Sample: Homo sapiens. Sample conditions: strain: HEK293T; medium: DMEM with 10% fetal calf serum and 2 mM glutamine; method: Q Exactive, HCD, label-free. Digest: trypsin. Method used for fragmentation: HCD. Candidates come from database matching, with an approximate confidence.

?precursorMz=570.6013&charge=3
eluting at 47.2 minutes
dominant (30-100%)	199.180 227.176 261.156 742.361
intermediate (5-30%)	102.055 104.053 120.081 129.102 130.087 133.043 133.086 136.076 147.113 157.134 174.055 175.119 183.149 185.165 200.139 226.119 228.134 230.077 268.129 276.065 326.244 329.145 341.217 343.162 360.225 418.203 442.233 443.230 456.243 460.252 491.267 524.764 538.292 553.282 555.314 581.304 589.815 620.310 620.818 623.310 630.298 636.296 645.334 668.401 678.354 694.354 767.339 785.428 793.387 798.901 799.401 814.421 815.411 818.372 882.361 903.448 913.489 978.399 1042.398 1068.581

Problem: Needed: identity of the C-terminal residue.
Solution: Lysine, written K.

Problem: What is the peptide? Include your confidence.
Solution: ILVDNLC(+57.02)DM(+15.99)EMVNK
Conf.: 90%
Next best: ILVDNLC(+57.02)DMEM(+15.99)VNK (confidence 5%)
Localization is not certain.

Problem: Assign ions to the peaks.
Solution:
| m/z | ion |
|---|---|
| 102.06 | imm E |
| 104.05 | imm M |
| 129.10 | y(1)-H2O |
| 130.09 | y(1)-NH3 |
| 133.04 | imm C(cam) |
| 147.11 | y(1) |
| 199.18 | a(2) |
| 227.18 | b(2) |
| 261.16 | y(2) |
| 326.24 | b(3) |
| 329.15 | VDN internal |
| 343.16 | DNL internal |
| 360.23 | y(3) |
| 442.23 | LVDN internal |
| 491.27 | y(4) |
| 538.29 | b(5)-NH3 |
| 555.31 | b(5) |
| 620.31 | y(5) |
| 668.40 | b(6) |
| 767.34 | y(6) |
| 818.37 | y(7)-CH4SO |
| 882.36 | y(7) |
| 978.40 | y(8)-CH4SO |
| 1042.40 | y(8) |

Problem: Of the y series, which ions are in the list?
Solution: y1, y2, y3, y4, y5, y6, y7 and y8.

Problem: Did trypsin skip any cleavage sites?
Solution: No.